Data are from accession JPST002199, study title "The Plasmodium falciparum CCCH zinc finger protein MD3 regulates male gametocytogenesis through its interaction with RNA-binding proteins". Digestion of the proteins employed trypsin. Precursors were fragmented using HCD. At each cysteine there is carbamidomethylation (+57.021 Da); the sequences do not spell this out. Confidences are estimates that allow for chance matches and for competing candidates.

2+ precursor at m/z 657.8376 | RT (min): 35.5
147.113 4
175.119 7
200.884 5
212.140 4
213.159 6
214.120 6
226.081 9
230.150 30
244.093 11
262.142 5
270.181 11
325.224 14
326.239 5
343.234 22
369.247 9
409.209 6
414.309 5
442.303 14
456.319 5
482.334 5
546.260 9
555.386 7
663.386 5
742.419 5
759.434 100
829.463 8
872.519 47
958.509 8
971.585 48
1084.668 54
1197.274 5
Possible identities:
* ENIEGIIHFDK | 90%
Modified residues: none
Molecular formula: C59H91N15O19
Precursor mass error: -0.7 ppm
Explained intensity: 13%
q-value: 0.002
Precursor neutral mass: 1313.661 Da
Annotation:
147.113 4 y1
175.119 7 unknown
200.884 5 unknown
212.140 4 unknown
213.159 6 unknown
214.120 6 unknown
226.081 9 b2-H2O
230.150 30 unknown
244.093 11 b2
262.142 5 y2
270.181 11 unknown
325.224 14 unknown
326.239 5 unknown
343.234 22 unknown
369.247 9 unknown
409.209 6 y3
414.309 5 unknown
442.303 14 unknown
456.319 5 unknown
482.334 5 unknown
546.260 9 y4
555.386 7 unknown
663.386 5 unknown
742.419 5 unknown
759.434 100 unknown
829.463 8 y7
872.519 47 unknown
958.509 8 y8
971.585 48 unknown
1084.668 54 unknown
1197.274 5 unknown